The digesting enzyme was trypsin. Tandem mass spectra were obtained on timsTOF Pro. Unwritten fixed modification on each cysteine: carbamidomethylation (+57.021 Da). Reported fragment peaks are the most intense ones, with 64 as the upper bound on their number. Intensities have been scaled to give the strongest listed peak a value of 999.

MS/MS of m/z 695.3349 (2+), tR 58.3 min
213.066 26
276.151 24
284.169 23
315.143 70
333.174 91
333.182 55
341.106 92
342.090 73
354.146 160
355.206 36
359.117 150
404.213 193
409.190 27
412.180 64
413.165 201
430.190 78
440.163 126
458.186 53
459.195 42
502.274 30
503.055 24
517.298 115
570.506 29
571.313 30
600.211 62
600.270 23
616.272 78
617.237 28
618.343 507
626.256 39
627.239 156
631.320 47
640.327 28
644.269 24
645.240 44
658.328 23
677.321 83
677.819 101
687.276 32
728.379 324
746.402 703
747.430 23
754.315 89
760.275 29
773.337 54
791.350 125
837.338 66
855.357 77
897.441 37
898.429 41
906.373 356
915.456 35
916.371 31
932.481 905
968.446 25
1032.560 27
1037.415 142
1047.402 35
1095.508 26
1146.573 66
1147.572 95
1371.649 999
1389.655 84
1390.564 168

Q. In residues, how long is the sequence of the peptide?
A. A total of 12 residues.

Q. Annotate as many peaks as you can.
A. 276.151 = y2 +EK | 333.174 = y3 +G | 404.213 = y4 +A | 517.298 = y5 +L | 618.343 = y6 +T | 746.402 = y7 +Q | 932.481 = y8 +W | 1146.573 = y10 +DV | 359.117 = b3 +QDD | 458.186 = b4 +V | 644.269 = b5 +W | 915.456 = y8-17 | 341.106 = b3-18 | 342.090 = b3-17 | 626.256 = b5-18 | 627.239 = b5-17 | 754.315 = b6-18 | 855.357 = b7-18 | 968.446 = b8-18 | 430.190 = a4 | 616.272 = a5 | 1389.655 = parent | 315.143 = internal-WQ

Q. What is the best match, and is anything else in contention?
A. QDDVWQTLAGEK, 99%

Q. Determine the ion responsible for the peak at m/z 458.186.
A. m/z 458.186 corresponds to b4, i.e. the first 4 residues (QDDV), charge 1+.